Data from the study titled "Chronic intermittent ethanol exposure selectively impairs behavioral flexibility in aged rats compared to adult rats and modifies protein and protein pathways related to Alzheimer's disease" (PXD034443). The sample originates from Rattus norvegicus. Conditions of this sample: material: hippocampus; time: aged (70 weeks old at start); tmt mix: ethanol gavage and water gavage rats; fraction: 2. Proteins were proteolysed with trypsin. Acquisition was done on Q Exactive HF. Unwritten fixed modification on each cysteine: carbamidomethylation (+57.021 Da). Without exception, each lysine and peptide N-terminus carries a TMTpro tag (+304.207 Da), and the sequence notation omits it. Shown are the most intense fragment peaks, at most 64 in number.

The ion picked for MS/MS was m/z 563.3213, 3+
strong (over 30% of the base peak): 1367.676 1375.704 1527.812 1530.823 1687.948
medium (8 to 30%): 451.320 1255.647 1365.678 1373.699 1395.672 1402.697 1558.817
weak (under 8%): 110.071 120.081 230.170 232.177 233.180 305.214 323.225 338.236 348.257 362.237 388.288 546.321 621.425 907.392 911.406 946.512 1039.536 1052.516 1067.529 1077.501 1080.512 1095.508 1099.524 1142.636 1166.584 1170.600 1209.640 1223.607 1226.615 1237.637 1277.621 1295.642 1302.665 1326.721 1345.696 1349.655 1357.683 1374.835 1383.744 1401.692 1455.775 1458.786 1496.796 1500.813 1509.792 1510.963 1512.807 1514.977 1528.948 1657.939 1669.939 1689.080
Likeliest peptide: GPSPVSSEGIK plus a sodium ion in place of a proton (+21.982 Da), site not determined (prob. 25%)
Precursor neutral mass: 1686.942 Da
Peak annotations:
305.214 → whole tag
362.237 → b_1
451.320 → y_1
546.321 → b_3
621.425 → y_3
946.512 → y_6
1039.536 → a_8
1067.529 → b_8
1142.636 → y_8
1209.640 → a_10
1237.637 → b_10
1326.721 → y_10
1687.948 → precursor